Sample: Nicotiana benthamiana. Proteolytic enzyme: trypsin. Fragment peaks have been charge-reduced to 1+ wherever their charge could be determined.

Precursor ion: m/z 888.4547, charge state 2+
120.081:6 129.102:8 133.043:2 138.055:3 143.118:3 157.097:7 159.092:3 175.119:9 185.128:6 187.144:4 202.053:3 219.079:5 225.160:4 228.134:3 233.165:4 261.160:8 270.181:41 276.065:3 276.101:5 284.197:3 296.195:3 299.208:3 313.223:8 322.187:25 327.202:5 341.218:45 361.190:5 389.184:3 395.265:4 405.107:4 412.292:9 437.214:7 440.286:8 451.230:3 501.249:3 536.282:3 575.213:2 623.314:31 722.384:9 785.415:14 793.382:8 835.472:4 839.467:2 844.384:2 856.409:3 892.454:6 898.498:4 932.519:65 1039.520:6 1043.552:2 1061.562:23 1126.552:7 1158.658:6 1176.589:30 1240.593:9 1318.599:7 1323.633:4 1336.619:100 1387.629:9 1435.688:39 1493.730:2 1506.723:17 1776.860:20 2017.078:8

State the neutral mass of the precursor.
M = (m/z − 1.00728) × 2 = 1774.895 Da.

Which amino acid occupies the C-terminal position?
R = arginine.

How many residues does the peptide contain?
Peptide length = 16 residues.

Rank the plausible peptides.
GVLAVC[Carbamidomethyl]DEPLVSVDFR [99%]

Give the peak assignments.
imm. F at 120.081, a2 at 129.102, imm. C(cam) at 133.043, b2 at 157.097, y1 at 175.119, int LA at 185.128, b3 at 270.181, int C[Carbamidomethyl]D at 276.065, int VLA at 284.197, a4 at 313.223, y2 at 322.187, b4 at 341.218, int C[Carbamidomethyl]DE at 405.107, a5 at 412.292, y3 at 437.214, b5 at 440.286, y4 at 536.282, y5 at 623.314, y6 at 722.384, y7 at 835.472, b8 at 844.384, y8 at 932.519, y9-H2O at 1043.552, y9 at 1061.562, y10 at 1176.589, y11-H2O at 1318.599, y11 at 1336.619, y12 at 1435.688, y13 at 1506.723

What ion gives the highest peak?
You are looking at y11 at m/z 1336.619, which corresponds to the last 11 residues (CDEPLVSVDFR), charge 1+.

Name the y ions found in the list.
y1, y2, y3, y4, y5, y6, y7, y8, y9, y10, y11, y12 and y13.